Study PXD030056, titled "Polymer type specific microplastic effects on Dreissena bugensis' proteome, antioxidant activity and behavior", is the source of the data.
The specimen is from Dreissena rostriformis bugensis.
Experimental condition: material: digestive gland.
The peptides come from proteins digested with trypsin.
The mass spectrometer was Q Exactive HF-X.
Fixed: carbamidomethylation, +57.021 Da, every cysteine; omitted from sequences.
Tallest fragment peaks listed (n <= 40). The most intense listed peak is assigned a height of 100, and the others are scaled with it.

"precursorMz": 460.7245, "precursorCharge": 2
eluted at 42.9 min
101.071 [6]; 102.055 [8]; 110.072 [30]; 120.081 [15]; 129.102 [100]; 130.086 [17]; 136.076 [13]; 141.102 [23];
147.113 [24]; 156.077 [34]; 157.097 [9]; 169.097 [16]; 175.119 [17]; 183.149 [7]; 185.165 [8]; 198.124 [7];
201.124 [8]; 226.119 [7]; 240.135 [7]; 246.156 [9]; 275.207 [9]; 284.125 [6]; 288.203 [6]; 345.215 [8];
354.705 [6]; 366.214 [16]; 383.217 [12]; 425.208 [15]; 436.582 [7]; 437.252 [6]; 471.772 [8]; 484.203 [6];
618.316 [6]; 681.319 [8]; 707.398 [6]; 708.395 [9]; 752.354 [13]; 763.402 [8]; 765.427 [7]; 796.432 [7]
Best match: APADEAPIH [99%]
PTMs: none
Formula: C40H61N11O14
Monoisotopic mass: 919.4399 Da
Cleavages seen: 6 of 8
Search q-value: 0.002
Source protein: Small ribosomal subunit protein uS10 (DPMN_063957, A0A9D4CCB7)
Precursor neutral mass: 919.434 Da
Ions assigned: 156.08 y1 | 366.21 y3 | 437.25 y4 | 681.32 y6 | 752.35 y7 | 425.21 y8^2 | 169.10 b2 | 240.14 b3 | 484.20 b5 | 141.10 a2 | 284.13 PAD internal | 102.06 immonium E | 110.07 immonium H